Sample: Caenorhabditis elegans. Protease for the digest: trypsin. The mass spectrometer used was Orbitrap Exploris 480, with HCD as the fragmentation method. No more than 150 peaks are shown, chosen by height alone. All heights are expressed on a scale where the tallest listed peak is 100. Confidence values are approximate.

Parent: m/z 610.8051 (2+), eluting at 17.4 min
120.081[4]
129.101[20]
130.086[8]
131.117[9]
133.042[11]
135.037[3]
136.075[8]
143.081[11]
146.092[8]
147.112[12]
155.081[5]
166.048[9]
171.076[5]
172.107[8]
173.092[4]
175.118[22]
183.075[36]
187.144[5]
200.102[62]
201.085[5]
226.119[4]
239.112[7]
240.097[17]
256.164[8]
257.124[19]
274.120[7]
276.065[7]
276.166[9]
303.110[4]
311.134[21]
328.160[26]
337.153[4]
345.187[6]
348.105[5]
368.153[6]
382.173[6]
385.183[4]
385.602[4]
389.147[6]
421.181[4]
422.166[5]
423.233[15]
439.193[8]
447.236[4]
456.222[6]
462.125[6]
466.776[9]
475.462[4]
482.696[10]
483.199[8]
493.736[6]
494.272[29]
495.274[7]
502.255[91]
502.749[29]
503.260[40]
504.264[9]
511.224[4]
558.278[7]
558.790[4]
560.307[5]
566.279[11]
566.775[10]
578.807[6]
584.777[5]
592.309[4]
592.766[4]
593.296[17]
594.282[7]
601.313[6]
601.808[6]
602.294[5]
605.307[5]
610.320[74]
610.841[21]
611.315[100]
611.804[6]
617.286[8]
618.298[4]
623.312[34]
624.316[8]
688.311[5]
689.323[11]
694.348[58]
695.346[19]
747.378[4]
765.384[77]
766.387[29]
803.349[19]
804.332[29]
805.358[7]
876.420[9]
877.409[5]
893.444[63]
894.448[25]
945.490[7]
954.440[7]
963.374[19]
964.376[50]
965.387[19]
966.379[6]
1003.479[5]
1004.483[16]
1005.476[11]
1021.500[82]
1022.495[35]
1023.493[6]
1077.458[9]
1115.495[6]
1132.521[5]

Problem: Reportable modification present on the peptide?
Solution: Negative.

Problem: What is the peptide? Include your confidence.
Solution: AQQQAAEATFR
Reliability: very strong, 99%
Other contenders: n/a

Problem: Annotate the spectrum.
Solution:
immonium F: 120.081
int. AA: 143.081
int. AT-H2O: 155.081
a(2): 172.107
int. AT: 173.092
y(1): 175.118
b(2)-NH3: 183.075
b(2): 200.102
int. AE: 201.085
int. QQ: 257.124
b(3)-NH3: 311.134
b(3): 328.160
int. QQQ: 385.183
y(3): 423.233
b(4)-NH3: 439.193
b(4): 456.222
y(4): 494.272
y(4) 13C: 495.274
y(9)-H2O(2+): 502.255
y(10)-H2O(2+): 566.279
precursor-NH3(2+): 602.294
y(5)-H2O: 605.307
y(5): 623.312
y(5) 13C: 624.316
y(6): 694.348
y(6) 13C: 695.346
y(7)-H2O: 747.378
y(7): 765.384
y(7) 13C: 766.387
y(8)-NH3: 876.420
y(8): 893.444
y(8) 13C: 894.448
y(9)-NH3: 1004.483
y(9): 1021.500
y(9) 13C: 1022.495
y(9) 13C2: 1023.493

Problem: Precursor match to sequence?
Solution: The m/z calculates to 610.8046, so the error is +0.9 ppm.

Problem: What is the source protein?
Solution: Serine/threonine-protein kinase plk-1 (plk-1, P34331), residues 357 to 367.

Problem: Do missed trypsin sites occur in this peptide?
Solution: No missed sites.

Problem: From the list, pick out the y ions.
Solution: y1, y3, y4, y5, y6, y7, y8 and y9.